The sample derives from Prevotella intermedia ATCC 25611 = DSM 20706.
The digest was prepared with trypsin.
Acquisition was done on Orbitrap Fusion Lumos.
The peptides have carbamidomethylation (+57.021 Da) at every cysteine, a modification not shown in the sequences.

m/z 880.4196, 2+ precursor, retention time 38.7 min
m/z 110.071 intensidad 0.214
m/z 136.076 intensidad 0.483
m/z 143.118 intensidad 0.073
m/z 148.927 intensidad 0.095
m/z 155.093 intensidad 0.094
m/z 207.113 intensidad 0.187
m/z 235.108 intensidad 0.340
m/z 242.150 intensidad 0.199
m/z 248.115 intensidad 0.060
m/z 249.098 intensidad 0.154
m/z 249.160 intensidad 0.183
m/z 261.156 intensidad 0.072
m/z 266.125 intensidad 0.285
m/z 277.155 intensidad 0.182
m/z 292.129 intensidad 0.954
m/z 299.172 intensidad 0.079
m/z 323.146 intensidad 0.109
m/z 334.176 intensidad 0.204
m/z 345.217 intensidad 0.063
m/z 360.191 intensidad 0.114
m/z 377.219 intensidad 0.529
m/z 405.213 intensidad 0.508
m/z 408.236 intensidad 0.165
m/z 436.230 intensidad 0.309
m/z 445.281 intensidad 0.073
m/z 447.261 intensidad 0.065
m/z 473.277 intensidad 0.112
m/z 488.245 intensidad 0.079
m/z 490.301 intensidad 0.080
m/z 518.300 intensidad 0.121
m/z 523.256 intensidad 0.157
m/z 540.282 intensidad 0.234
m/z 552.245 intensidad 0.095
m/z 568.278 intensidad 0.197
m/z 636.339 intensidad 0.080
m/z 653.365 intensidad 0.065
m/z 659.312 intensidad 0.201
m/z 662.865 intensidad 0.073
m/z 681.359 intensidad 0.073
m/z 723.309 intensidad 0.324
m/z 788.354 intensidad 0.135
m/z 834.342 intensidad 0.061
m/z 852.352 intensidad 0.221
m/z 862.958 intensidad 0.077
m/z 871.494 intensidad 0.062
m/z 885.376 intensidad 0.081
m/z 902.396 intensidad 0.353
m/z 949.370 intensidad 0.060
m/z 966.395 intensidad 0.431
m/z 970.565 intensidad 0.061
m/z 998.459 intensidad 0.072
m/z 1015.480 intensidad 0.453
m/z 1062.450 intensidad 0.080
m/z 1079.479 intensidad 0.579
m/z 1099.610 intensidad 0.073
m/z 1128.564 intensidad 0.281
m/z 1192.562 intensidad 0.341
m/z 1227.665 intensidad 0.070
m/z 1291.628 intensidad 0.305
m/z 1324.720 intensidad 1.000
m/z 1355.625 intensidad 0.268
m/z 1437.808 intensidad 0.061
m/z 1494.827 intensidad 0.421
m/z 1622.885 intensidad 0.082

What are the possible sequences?
1. YAGLYILNEGNM[+15.9949]GSNK | near certain, 99%

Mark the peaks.
136.076 imm(Y)
207.113 a2
235.108 b2
242.150 int AGL
261.156 y2
292.129 b3
334.176 int GLY
377.219 a4
405.213 b4
447.261 int GLYI
488.245 y5-CH4SO
540.282 a5
552.245 y5
568.278 b5
653.365 a6
659.312 y7-CH4SO
681.359 b6
723.309 y7
788.354 y8-CH4SO
834.342 y8-H2O
852.352 y8
902.396 y9-CH4SO
949.370 y9-NH3
966.395 y9
1015.480 y10-CH4SO
1062.450 y10-NH3
1079.479 y10
1128.564 y11-CH4SO
1192.562 y11
1291.628 y12-CH4SO
1355.625 b12
Probable second peptide in the scan: HQGLPQEVLNENLLR [z=2] - b2 266.125, b3 323.146, b4 436.230, y7 871.494, y8 970.565, y9 1099.610, y10 1227.665, y11 1324.720, y12 1437.808, y13 1494.827, y14 1622.885